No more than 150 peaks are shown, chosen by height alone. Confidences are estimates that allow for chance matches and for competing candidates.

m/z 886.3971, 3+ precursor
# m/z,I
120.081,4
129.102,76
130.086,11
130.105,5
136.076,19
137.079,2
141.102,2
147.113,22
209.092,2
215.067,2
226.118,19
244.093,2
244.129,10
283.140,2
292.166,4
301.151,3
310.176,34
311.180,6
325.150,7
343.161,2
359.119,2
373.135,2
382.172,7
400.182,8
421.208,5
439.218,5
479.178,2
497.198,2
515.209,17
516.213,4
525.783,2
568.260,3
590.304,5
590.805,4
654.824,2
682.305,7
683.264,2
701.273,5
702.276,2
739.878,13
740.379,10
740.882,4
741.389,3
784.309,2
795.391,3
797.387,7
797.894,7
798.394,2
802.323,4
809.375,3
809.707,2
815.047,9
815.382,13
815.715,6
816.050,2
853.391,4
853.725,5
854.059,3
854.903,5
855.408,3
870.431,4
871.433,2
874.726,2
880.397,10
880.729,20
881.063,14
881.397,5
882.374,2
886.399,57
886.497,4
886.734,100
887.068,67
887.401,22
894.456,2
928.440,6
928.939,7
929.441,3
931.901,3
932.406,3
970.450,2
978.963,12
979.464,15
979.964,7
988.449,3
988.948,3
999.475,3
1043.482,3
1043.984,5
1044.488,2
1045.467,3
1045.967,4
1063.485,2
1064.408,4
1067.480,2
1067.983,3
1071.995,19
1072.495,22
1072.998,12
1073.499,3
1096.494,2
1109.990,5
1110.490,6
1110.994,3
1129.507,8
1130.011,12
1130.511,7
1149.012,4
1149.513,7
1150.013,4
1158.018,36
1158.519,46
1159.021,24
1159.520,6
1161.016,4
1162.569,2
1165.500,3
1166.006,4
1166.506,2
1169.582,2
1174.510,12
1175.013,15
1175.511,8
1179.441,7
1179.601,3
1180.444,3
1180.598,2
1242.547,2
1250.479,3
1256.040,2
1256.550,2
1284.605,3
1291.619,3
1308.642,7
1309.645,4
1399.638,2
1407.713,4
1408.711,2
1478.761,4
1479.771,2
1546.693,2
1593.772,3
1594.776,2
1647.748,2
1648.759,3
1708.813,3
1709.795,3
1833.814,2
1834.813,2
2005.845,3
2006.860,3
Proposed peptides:
  [Acetyl]-GDKGDGETFDDAVEERVINEEYK: 99%
Modifications: acetylation on the N-terminus; Elemental formula: C112H169N29O46; Calculated mass: 2656.1776 Da; Bonds covered: 22 of 22; Source protein: Probable histone-binding protein Caf1 (LOC113509042, A0A7E5X604); Location: 2-24; Precursor neutral mass: 2656.169 Da; Order not fixed by the main ion series: none
Labelled peaks:
y1: 147.113
y2: 310.176
y3: 439.218
y4: 568.260
y5: 682.305
y6: 795.391
y7: 894.456
y8^2+: 525.783
y9: 1179.601
y9^2+: 590.304
y10: 1308.642
y10^2+: 654.824
y11: 1407.713
y12: 1478.761
y12^2+: 739.878
y13: 1593.772
y13^2+: 797.387
y14: 1708.813
y14^2+: 854.903
y15^2+: 928.440
y16^2+: 978.963
y17^2+: 1043.482
y18^2+: 1071.995
y19^2+: 1129.507
y20^2+: 1158.018
y21^3+: 815.047
y22^3+: 853.391
b2: 215.067
b3: 343.161
b4: 400.182
b5: 515.209
b7: 701.273
b8: 802.323
b10: 1064.408
b11: 1179.441
b12: 1250.479
b16^2+: 882.374
b17^2+: 931.901
b18^2+: 988.449
b19^2+: 1045.467
b20^2+: 1109.990
b21^2+: 1174.510
b22^2+: 1256.040
y1-H2O: 129.102
y1-NH3: 130.086
y2-H2O: 292.166
y3-H2O: 421.208
y9-NH3: 1162.569
y10-NH3: 1291.619
y16-NH3^2+: 970.450
y18-NH3^2+: 1063.485
y20-H2O^2+: 1149.012
y20-NH3^2+: 1149.513
b3-H2O: 325.150
b4-H2O: 382.172
b5-H2O: 497.198
b7-H2O: 683.264
b8-H2O: 784.309
b21-H2O^2+: 1165.500
parent-H2O^3+: 880.397
parent-NH3^3+: 880.729
parent^3+: 886.399
internal-NE: 244.093
internal-DK: 244.129
internal-DKG: 301.151
internal-GDGE: 359.119
internal-NEE: 373.135
internal-TFDD: 479.178
F immonium: 120.081
Y immonium: 136.076
y1-H2O isotope: 130.105
Y immonium isotope: 137.079
y2 isotope: 311.180
b5 isotope: 516.213
y9^2+ isotope: 590.805
b7 isotope: 702.276
y12^2+ isotope: 740.379
y12^2+ 2nd isotope: 740.882
y12^2+ 3rd isotope: 741.389
y13^2+ isotope: 797.894
y13^2+ 2nd isotope: 798.394
y21^3+ isotope: 815.382
y21^3+ 2nd isotope: 815.715
y21^3+ 3rd isotope: 816.050
y22^3+ isotope: 853.725
y22^3+ 2nd isotope: 854.059
y14^2+ isotope: 855.408
parent-NH3^3+ isotope: 881.063
parent-NH3^3+ 2nd isotope: 881.397
parent^3+ isotope: 886.734
parent^3+ 2nd isotope: 887.068
parent^3+ 3rd isotope: 887.401
y15^2+ isotope: 928.939
y15^2+ 2nd isotope: 929.441
b17^2+ isotope: 932.406
y16^2+ isotope: 979.464
y16^2+ 2nd isotope: 979.964
b18^2+ isotope: 988.948
y17^2+ isotope: 1043.984
y17^2+ 2nd isotope: 1044.488
b19^2+ isotope: 1045.967
y18^2+ isotope: 1072.495
y18^2+ 2nd isotope: 1072.998
y18^2+ 3rd isotope: 1073.499
b20^2+ isotope: 1110.490
b20^2+ 2nd isotope: 1110.994
y19^2+ isotope: 1130.011
y19^2+ 2nd isotope: 1130.511
y20-NH3^2+ isotope: 1150.013
y20^2+ isotope: 1158.519
y20^2+ 2nd isotope: 1159.021
y20^2+ 3rd isotope: 1159.520
b21-H2O^2+ isotope: 1166.006
b21-H2O^2+ 2nd isotope: 1166.506
b21^2+ isotope: 1175.013
b21^2+ 2nd isotope: 1175.511
b11 isotope: 1180.444
y9 isotope: 1180.598
b22^2+ isotope: 1256.550
y10 isotope: 1309.645
y11 isotope: 1408.711
y12 isotope: 1479.771
y13 isotope: 1594.776

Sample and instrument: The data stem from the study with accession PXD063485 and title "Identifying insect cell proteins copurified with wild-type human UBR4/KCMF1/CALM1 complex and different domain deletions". Derived from Trichoplusia ni. Conditions of this sample: strain: High Five cells; material: purified recombinant human UBR4/KCMF1/CALM1 complex with copurified insect proteins; extract: HisTrap affinity and size-exclusion purification. The proteins had been digested by trypsin. Acquired on Orbitrap Exploris 480 with HCD.